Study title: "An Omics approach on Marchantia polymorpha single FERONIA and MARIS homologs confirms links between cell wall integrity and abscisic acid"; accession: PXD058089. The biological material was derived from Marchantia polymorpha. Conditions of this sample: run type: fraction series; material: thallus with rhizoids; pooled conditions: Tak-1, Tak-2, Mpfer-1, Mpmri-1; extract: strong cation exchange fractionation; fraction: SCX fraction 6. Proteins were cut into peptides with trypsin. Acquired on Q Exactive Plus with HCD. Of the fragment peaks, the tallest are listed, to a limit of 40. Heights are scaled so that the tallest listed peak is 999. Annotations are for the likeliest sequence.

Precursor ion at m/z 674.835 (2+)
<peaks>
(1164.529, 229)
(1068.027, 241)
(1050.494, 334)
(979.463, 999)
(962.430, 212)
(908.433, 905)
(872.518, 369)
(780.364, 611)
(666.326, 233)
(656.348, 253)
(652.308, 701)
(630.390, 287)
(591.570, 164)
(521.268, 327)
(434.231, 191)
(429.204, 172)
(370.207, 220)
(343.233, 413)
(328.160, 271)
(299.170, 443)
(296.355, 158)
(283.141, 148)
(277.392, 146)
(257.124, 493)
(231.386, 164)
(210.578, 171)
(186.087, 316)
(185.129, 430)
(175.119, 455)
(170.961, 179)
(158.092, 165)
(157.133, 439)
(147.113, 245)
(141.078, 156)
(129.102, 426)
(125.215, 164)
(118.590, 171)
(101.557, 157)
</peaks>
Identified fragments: 175.119: y1, 434.231: y4, 521.268: y5, 652.308: y6, 780.364: y7, 908.433: y8, 979.463: y9, 1050.494: y10, 1164.529: y11, 185.129: b2, 299.170: b3, 370.207: b4, 158.092: y1-NH3, 962.430: y9-NH3, 157.133: a2, 666.326: precursor-NH3++, 186.087: int(AN), 257.124: int(QQ), 328.160: int(AQQ)
Proposed sequence: IANAAQQMSSATR, 0.99
PTMs: none
Formula: C53H93N19O20S
Calculated mass: 1347.6565 Da
Intensity explained: 66%
Cleavages seen: 9 of 12
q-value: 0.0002
Order not shown by the fragments: I1-A2, S10-T12